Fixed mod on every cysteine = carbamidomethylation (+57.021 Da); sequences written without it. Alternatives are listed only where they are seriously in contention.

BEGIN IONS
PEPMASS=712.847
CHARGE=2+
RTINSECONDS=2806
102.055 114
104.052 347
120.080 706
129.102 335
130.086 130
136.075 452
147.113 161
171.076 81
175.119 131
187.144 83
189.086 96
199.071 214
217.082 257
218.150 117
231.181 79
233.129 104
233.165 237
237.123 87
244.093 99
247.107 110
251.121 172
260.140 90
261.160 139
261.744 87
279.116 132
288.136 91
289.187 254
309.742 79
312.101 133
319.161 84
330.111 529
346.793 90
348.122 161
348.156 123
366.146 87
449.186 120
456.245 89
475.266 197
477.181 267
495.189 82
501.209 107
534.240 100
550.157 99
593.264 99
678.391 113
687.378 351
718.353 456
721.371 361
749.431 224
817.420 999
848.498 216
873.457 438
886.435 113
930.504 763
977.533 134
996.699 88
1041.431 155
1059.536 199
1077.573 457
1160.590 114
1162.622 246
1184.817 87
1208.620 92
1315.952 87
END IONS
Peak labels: a1 102.06; Imm-M 104.05; Imm-F 120.08; y1-H2O 129.10; y1-NH3 130.09; y1 147.11; a2 189.09; b2-H2O 199.07; b2 217.08; y2 218.15; int FL-CO 233.17; int NE 244.09; int MF-CO 251.12; int FL 261.16; int MF 279.12; y3 289.19; b3-H2O 330.11; b3 348.12; int SMF 366.15; int LVNE 456.25; y4 475.27; b4-H2O 477.18; b4 495.19; int NEWA 501.21; y6 718.35; y7 817.42; y8 930.50; y9 1077.57; y10 1208.62
Candidates:
  ESMFLVNEWAAK (confidence 0.99)
Modified residues: none | Monoisotopic mass: 1423.6806 Da | Matched intensity: 60% | Cleavages seen: 9 of 11 | Protein's organism: Prevotella intermedia | Precursor neutral mass: 1423.679 Da

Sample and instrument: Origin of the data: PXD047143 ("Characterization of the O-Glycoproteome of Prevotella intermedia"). The sample was sourced from Prevotella intermedia ATCC 25611 = DSM 20706. Experimental condition: strain: ATCC 25611. The peptides come from proteins digested with trypsin. Acquisition instrument: Orbitrap Fusion Lumos.